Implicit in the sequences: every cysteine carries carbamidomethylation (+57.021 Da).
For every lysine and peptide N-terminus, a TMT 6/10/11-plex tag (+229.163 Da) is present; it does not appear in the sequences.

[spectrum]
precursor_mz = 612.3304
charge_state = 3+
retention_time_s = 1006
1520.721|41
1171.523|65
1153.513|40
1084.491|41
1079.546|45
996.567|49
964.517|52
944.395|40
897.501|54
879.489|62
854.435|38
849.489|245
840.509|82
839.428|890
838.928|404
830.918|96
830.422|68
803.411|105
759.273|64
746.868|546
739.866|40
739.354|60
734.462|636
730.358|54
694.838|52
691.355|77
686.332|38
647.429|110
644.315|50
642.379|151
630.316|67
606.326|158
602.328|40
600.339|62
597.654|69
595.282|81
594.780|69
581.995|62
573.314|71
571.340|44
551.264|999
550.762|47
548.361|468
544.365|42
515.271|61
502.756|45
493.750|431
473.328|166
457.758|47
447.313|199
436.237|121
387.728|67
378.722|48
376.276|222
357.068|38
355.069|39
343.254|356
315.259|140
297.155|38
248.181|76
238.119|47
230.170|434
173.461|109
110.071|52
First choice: LPCRDDDSVTAK (high, 99%)
PTMs: only the fixed ones
Error: +1.8 ppm
Backbone bonds with an ion: 10 of 11
Source protein: ARF GTPase-activating protein GIT2 (GIT2, Q14161)
Organism: Homo sapiens
Order not fixed by the main ion series: P2-C3
Labelled peaks: tag ion (230.17), a1 (315.26), b1 (343.25), y1 (376.28), b4²⁺ (378.72), b5²⁺ (436.24), y2 (447.31), b6²⁺ (493.75), y3 (548.36), b7²⁺ (551.26), b8²⁺ (594.78), b8²⁺+i (595.28), b3 (600.34), p-H2O³⁺ (606.33), b9²⁺ (644.32), y4 (647.43), b10²⁺ (694.84), b11²⁺ (730.36), y5 (734.46), y11²⁺ (746.87), PCRDDD internal (759.27), y6 (849.49), b5-NH3 (854.44), y7 (964.52), y8 (1079.55), b7-NH3 (1084.49), b8-NH3 (1171.52)
Likely co-fragmented peptide: AQAAAPASVPAQAPK (3+), giving y2 (473.33), y3 (544.37), b4 (571.34), b5 (642.38), y6 (840.51), b8 (897.50), b9 (996.57)

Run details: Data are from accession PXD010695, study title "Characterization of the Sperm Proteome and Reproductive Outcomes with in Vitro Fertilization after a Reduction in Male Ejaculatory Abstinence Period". Species sampled: Homo sapiens. Conditions of this sample: material: sperm from semen; clinical group: normal. Protease: trypsin. Spectra from Orbitrap Fusion, fragmentation method HCD.